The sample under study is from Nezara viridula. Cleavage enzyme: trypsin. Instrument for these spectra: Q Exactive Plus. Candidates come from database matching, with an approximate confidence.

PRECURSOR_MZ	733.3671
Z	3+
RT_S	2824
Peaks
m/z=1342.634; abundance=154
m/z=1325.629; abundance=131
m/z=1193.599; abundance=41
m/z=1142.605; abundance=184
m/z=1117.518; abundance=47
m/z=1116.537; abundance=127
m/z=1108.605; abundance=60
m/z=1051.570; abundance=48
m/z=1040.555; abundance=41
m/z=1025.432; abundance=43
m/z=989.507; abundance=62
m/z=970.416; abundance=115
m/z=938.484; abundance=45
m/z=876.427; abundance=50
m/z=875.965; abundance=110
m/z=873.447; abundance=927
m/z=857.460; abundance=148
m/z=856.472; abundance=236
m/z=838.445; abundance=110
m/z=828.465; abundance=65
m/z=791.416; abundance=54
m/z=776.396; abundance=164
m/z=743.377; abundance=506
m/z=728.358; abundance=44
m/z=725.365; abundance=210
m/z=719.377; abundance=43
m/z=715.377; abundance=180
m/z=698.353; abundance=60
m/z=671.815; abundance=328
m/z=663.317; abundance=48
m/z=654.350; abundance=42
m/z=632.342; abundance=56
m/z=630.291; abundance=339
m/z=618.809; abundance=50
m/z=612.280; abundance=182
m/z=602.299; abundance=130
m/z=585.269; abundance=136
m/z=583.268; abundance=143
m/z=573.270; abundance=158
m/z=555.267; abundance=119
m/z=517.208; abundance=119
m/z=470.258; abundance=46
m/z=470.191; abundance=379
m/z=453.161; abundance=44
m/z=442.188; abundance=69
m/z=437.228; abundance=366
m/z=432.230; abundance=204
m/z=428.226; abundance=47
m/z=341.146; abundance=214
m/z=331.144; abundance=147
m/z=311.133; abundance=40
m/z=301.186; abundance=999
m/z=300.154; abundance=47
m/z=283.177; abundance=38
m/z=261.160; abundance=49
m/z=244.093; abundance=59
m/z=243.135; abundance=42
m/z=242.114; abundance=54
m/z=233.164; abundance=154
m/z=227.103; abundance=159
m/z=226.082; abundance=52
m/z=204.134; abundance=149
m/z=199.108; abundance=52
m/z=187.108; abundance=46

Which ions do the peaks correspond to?
| m/z | ion |
|---|---|
| 204.13 | y2 +GK |
| 301.19 | y3 +P |
| 432.23 | y4 +M |
| 632.34 | y6 +SI |
| 719.38 | y7 +S |
| 776.40 | y8 +G |
| 873.45 | y9 +P |
| 437.23 | y9^2+ |
| 1116.54 | y11 +NE |
| 1342.63 | y13 +PE |
| 671.82 | y13^2+ |
| 728.36 | y14^2+ +L |
| 331.14 | b3 +C(cam)GL |
| 517.21 | b5 +GE |
| 630.29 | b6 +L |
| 743.38 | b7 +I |
| 856.47 | b8 +L |
| 1325.63 | b12 |
| 187.11 | y2-NH3 |
| 283.18 | y3-H2O |
| 428.23 | y9-H2O^2+ |
| 612.28 | b6-H2O |
| 725.37 | b7-H2O |
| 838.45 | b8-H2O |
| 602.30 | a6 |
| 715.38 | a7 |
| 828.47 | a8 |
| 199.11 | int(PE-CO) |
| 226.08 | int(EN-H2O) |
| 227.10 | int(PE) |
| 242.11 | int(PGS) |
| 243.14 | int(EL) |
| 244.09 | int(EN) |
| 300.15 | int(LGE) |
| 341.15 | int(PEN) |
| 470.19 | int(PENE) |
| 573.27 | int(PGSSIM) |

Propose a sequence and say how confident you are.
* C(cam)GLGELILPENEPGSSIMPGK [99%]

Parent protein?
fumarate hydratase (NEZAVI_LOCUS10569, A0A9P0MR44), residues 347 to 367.

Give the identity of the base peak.
The peak at m/z 301.186 belongs to y3, i.e. the last 3 residues (PGK), charge 1+.

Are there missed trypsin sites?
None were missed.

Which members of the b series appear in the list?
b3, b5, b6, b7, b8 and b12.